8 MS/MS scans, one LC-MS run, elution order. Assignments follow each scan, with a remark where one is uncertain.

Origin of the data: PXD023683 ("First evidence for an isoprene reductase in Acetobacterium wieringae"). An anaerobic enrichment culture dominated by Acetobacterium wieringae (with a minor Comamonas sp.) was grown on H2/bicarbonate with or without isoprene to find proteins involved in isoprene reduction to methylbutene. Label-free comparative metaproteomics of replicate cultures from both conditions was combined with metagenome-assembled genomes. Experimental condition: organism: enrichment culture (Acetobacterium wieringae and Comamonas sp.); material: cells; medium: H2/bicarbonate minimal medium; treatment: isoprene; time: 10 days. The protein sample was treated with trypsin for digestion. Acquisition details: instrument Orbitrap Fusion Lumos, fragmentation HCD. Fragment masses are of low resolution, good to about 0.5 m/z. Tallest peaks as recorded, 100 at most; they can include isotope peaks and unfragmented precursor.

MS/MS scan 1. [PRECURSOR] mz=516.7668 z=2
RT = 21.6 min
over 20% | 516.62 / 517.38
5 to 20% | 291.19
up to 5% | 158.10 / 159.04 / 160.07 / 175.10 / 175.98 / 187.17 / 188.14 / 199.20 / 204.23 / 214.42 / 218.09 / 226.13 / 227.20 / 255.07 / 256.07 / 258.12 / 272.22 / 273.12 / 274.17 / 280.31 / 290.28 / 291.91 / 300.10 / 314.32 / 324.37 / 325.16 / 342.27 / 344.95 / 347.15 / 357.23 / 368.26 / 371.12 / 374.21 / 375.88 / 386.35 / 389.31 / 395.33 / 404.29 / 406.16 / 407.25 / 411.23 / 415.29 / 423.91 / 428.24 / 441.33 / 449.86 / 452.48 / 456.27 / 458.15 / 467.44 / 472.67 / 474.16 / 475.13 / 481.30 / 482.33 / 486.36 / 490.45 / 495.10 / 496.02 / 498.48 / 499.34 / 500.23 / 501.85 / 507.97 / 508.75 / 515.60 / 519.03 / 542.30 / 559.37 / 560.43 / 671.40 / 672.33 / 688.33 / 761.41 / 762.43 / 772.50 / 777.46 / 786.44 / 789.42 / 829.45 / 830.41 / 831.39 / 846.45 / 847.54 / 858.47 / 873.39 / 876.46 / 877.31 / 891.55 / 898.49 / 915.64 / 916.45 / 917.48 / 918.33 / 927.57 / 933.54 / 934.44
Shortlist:
1) VSGTEMRPR: 98%
Fragment matches: y1 (175.10); y2 (272.22); y3 (428.24); y4 (559.37); y4^2+ (280.31); y5 (688.33); y6 (789.42); y7 (846.45); y7^2+ (423.91); y8 (933.54); y8^2+ (467.44); b2 (187.17); b7 (761.41); b8 (858.47); y4-17 (542.30); y5-17 (671.40); y6-17 (772.50); y7-17 (829.45); y8-17 (916.45); b3-18 (226.13); b3-17 (227.20); b5-18 (456.27); a2 (159.04); p-18^2+ (507.97); y4 isotope (560.43); y5-17 isotope (672.33); b7 isotope (762.43); y7-17 isotope (830.41); y8-17 isotope (917.48); y8 isotope (934.44)

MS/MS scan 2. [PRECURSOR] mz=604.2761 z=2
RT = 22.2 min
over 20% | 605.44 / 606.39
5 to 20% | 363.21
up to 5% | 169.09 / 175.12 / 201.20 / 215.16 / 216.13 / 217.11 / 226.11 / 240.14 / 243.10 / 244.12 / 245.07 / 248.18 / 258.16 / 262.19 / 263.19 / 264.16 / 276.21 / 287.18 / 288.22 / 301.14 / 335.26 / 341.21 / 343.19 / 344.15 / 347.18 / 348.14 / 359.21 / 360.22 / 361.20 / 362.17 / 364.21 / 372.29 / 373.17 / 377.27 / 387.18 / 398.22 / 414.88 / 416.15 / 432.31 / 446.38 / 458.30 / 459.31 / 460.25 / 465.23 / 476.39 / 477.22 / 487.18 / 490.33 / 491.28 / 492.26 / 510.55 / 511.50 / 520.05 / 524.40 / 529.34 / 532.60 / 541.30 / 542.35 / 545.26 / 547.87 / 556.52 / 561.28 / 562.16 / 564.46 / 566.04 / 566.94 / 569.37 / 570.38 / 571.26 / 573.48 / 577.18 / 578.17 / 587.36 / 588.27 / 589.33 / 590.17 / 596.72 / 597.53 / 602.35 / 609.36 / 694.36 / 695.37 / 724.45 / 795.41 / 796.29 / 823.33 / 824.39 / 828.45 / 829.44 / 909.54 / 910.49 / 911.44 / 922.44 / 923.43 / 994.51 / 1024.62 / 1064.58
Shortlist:
1) EGGEVM(+15.99)QVADR via the M+1 peak: 85%
2) something else: 15%
Fragment matches: y3 (361.20); y5 (588.27); b3 (244.12); b3-18 (226.11); b8-18 (828.45); a3 (216.13); b8-18 isotope (829.44)

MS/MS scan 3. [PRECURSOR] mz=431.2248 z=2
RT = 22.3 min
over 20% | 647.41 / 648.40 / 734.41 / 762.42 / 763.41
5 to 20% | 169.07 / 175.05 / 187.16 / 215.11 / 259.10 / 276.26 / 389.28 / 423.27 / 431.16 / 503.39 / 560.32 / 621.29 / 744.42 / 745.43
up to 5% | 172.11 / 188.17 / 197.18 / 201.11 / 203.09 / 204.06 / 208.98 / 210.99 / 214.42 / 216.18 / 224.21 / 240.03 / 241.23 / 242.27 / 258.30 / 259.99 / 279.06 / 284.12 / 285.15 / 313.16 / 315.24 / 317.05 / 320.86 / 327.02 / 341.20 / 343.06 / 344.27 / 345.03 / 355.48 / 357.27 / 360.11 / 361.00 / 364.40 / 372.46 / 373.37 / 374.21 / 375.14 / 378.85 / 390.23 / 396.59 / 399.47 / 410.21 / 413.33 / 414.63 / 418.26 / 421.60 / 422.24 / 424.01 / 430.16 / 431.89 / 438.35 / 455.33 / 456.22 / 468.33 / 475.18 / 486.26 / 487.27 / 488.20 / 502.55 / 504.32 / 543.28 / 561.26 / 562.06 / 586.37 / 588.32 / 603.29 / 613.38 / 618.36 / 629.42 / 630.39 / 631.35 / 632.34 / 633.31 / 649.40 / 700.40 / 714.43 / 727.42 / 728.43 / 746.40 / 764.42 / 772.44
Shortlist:
1) VDSGNLTR: 99%
Fragment matches: y1 (175.05); y2 (276.26); y3 (389.28); y4 (503.39); y5 (560.32); y6 (647.41); y7 (762.42); b2 (215.11); y2-17 (259.10); y4-17 (486.26); y6-18 (629.42); y6-17 (630.39); y7-18 (744.42); b2-18 (197.18); a2 (187.16); y3 isotope (390.23); y5 isotope (561.26); y6-17 isotope (631.35); y6 isotope (648.40); y7 isotope (763.41)

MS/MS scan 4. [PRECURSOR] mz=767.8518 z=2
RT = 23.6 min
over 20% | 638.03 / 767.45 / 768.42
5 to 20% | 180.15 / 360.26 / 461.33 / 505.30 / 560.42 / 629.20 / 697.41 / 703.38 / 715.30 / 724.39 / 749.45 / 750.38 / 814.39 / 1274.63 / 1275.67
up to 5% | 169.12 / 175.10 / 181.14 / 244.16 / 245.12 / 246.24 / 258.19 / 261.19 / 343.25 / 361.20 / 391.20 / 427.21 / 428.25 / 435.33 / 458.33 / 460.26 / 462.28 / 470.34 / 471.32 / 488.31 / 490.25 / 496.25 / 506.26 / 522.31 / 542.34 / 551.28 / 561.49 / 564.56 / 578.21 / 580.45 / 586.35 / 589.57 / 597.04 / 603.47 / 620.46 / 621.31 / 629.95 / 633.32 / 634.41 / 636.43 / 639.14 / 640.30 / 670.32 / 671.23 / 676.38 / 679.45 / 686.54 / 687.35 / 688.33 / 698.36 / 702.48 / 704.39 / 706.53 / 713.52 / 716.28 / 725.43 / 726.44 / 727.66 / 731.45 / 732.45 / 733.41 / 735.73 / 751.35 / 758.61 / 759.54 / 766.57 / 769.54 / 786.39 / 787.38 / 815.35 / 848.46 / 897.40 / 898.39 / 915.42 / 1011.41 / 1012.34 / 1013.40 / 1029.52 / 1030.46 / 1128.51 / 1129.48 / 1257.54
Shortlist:
1) (+42.01)-M(+15.99)AVQC(+57.02)TAGSDIAPR: 45%
2) something else: 55%
Fragment matches: y1 (175.10); y3 (343.25); y7 (715.30); y8 (786.39); y12 (1274.63); y12^2+ (638.03); b2 (261.19); b3 (360.26); b4 (488.31); b6 (749.45); y7-18 (697.41); y10-18 (1029.52); b4-18 (470.34); b6-18 (731.45); b6-17 (732.45); a4 (460.26); a5 (620.46); b3 isotope (361.20); y7-18 isotope (698.36); y7 isotope (716.28); y8 isotope (787.38); y10-18 isotope (1030.46); y12 isotope (1275.67)

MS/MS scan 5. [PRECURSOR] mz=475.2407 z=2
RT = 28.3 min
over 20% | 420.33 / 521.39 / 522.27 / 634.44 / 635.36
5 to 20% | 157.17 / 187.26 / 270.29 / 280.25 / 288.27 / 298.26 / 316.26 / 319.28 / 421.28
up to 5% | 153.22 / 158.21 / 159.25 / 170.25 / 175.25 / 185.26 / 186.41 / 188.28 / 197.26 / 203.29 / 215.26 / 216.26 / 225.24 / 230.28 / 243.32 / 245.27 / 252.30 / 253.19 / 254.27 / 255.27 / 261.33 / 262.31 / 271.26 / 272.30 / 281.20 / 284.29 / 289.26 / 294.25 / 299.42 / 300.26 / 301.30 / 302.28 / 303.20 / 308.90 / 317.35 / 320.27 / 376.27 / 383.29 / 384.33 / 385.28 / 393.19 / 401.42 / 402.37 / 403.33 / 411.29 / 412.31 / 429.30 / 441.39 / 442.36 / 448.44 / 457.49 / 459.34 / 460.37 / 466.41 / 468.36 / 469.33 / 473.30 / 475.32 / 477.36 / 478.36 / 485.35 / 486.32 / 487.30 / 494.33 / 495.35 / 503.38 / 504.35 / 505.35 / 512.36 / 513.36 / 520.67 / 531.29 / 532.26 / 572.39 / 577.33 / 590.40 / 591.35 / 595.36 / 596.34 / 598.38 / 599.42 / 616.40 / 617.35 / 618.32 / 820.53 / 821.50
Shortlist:
1) EWITTGSR: 99%
Fragment matches: y1 (175.25); y3 (319.28); y4 (420.33); y5 (521.39); y6 (634.44); b2 (316.26); y1-18 (157.17); y3-17 (302.28); y5-18 (503.38); y6-18 (616.40); b2-18 (298.26); b3-18 (411.29); b4-18 (512.36); a2 (288.27); b3-18 isotope (412.31); y4 isotope (421.28); b4-18 isotope (513.36); y5 isotope (522.27); y6 isotope (635.36)

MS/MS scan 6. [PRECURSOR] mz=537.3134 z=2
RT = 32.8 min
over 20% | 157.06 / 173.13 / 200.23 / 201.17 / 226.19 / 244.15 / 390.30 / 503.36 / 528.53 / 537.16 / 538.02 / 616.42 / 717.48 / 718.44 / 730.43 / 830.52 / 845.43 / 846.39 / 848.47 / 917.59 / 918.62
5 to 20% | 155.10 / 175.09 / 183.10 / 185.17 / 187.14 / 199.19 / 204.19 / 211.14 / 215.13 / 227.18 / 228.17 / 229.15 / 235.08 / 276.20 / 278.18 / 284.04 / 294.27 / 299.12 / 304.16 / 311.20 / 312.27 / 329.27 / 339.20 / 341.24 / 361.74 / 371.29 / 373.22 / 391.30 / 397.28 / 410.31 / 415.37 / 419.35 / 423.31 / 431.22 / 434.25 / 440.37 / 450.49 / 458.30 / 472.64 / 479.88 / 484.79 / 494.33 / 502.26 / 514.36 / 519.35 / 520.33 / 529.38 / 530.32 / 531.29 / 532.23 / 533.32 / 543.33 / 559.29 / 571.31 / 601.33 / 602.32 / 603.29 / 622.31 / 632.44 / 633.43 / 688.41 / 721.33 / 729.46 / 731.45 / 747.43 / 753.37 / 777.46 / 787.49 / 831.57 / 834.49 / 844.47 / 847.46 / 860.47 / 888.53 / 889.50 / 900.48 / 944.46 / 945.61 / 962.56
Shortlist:
1) GVSITLINEK: 95%
Fragment matches: y2 (276.20); y3 (390.30); y4 (503.36); y5 (616.42); y6 (717.48); y7 (830.52); y8 (917.59); b2 (157.06); b3 (244.15); b5 (458.30); b6 (571.31); y3-17 (373.22); y8-17 (900.48); b3-18 (226.19); b4-18 (339.20); b5-18 (440.37); a4 (329.27); p-18^2+ (528.53); y6 isotope (718.44); y7 isotope (831.57); y8 isotope (918.62)

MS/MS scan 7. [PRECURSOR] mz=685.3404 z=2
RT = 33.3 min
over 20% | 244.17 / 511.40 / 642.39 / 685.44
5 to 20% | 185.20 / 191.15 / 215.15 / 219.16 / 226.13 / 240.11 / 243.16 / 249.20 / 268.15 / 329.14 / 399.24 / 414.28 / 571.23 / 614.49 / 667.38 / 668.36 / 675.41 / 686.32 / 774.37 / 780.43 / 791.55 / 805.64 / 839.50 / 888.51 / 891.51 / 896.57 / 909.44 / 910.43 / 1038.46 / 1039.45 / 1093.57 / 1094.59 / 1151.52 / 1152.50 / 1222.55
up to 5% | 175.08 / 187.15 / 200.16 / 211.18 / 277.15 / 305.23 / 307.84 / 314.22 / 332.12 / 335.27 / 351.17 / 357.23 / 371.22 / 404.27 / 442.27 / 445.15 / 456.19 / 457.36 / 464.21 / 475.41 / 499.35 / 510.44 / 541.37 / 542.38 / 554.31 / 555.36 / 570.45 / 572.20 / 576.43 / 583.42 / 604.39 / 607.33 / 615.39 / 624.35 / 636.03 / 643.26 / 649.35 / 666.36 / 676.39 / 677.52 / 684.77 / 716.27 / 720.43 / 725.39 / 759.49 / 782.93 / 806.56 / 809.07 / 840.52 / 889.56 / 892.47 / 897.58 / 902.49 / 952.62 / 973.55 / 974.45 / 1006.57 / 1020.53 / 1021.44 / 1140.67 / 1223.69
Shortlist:
1) YLSDGNIEFVGR: 85%
2) something else: 15%
Fragment matches: y1 (175.08); y5 (607.33); y6 (720.43); y8 (891.51); y9 (1006.57); y10 (1093.57); b2 (277.15); y2-17 (215.15); y3-17 (314.22); a2 (249.20); y10 isotope (1094.59)

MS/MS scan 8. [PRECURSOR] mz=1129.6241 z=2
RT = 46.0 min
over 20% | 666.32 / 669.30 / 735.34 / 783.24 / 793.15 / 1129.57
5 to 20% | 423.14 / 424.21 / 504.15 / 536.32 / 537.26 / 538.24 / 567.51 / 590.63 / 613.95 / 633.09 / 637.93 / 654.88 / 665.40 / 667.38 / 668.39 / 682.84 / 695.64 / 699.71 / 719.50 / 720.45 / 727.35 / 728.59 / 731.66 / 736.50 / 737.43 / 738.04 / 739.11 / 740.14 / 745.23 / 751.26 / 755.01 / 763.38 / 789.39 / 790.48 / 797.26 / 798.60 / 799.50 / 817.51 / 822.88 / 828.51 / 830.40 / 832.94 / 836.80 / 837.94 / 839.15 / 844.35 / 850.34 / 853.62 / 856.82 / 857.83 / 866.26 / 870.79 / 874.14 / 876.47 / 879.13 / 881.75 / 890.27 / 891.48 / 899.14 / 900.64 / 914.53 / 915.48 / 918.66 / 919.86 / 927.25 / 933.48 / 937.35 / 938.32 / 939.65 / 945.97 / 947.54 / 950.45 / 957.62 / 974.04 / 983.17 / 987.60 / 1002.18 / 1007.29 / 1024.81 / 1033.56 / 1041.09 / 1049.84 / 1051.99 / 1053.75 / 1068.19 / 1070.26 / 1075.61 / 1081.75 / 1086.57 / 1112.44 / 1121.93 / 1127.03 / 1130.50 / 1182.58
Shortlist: unknown